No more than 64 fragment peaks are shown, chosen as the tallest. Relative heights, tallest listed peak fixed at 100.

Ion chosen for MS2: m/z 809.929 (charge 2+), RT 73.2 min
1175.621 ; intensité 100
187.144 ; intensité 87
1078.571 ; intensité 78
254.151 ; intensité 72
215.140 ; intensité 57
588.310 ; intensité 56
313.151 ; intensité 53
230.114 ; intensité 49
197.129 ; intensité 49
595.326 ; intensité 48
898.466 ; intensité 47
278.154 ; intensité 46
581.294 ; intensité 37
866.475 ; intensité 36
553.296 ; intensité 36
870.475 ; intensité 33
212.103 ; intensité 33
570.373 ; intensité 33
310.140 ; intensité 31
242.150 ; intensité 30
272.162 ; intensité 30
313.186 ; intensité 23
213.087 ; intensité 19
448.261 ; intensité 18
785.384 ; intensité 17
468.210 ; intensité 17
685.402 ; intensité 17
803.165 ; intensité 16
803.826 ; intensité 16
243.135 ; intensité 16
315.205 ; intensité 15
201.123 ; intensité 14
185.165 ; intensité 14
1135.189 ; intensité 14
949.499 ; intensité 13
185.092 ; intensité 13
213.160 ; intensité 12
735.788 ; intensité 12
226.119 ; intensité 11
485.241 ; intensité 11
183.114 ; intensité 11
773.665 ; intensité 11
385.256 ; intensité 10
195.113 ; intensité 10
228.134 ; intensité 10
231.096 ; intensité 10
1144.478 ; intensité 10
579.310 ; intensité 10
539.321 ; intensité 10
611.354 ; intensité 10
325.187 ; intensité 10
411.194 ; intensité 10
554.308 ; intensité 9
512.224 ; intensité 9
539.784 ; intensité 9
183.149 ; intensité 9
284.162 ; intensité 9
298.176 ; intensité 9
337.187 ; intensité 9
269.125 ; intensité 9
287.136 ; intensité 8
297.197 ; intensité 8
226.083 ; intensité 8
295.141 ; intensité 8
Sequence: LTGATPPDTGIFGIMK (firm)
PTMs: none | Molecular formula: C73H119N17O22S | Calculated monoisotopic mass: 1617.8436 Da | Observed mass: 1617.843 Da | Residues the ladder does not order: L1-T2, A4-T5, P7-D8, T9-I11, G13-I14, M15-K16
Peak labels: 185.092 is int PD-CO, 187.144 is a2, 195.113 is int PP, 197.129 is b2-H2O, 212.103 is int TGA-H2O, 213.087 is int PD, 215.140 is b2, 230.114 is int TGA, 254.151 is b3-H2O, 272.162 is b3, 278.154 is y2, 310.140 is int PPD, 325.187 is b4-H2O, 448.261 is y4, 468.210 is int PPDTG, 539.784 is y10(2+), 579.310 is y11-H2O(2+), 581.294 is int PPDTGI, 588.310 is y11(2+), 595.326 is y5, 866.475 is y8, 1078.571 is y10, 1175.621 is y11

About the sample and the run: Proteomics of empty E. coli prey bdelloplasts left after predation by a Bdellovibrio bacteriovorus mutant lacking the MIDAS adhesin gene bd0875. The aim was to show that predator proteins secreted during failed invasion remain in the dead prey. A single enriched sample was analysed. Recorded for this sample: organism: Escherichia coli prey with Bdellovibrio bacteriovorus predator; strain: B. bacteriovorus HD100 Δbd0875 on E. coli S17-1; material: empty bdelloplasts enriched by Percoll gradient; genotype: predator deletion of bd0875 (MIDAS adhesin). Digest: trypsin. Spectra were recorded on Q Exactive using HCD fragmentation.